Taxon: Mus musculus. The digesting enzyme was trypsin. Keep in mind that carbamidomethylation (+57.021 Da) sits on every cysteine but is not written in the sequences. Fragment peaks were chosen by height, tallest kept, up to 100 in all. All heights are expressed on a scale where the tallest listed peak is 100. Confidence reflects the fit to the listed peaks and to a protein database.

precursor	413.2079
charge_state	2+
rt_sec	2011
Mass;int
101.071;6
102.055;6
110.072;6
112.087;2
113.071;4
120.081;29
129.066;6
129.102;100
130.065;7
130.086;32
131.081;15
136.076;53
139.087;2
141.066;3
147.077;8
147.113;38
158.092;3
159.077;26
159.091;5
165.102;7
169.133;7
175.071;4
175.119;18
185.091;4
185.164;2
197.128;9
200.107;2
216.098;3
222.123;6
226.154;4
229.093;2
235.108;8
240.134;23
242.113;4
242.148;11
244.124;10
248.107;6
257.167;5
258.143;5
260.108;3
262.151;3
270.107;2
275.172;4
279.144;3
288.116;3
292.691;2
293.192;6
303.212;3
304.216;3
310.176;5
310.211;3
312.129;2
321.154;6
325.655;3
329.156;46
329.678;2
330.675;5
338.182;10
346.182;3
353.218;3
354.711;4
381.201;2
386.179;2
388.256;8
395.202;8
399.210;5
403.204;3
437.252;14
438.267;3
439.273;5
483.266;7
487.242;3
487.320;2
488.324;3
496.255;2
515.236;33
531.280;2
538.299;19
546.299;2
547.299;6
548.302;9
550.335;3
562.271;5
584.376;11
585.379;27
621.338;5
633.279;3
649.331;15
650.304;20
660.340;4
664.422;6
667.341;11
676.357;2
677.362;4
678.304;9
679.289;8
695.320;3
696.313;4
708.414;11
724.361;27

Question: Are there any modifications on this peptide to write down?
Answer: Affirmative: formylation on T3.

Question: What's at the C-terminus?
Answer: Arginine [R].

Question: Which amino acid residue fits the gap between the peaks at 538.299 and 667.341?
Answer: The gap amounts to 129.042; the matching residue is threonine (T) with formylation at residue mass 129.043.

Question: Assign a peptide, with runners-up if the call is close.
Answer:
1) TGT[Formyl]TVYR, probable, 90%

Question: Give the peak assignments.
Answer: 136.076 [immonium Y], 724.361 [y6], 159.077 [b2], 538.299 [y4], 175.119 [y1], 131.081 [a2], 649.331 [y5-H2O], 437.252 [y3], 667.341 [y5], 338.182 [y2], 321.154 [y2-NH3], 288.116 [b3], 158.092 [y1-NH3], 141.066 [b2-H2O], 112.087 [immonium R-NH3], 270.107 [b3-H2O]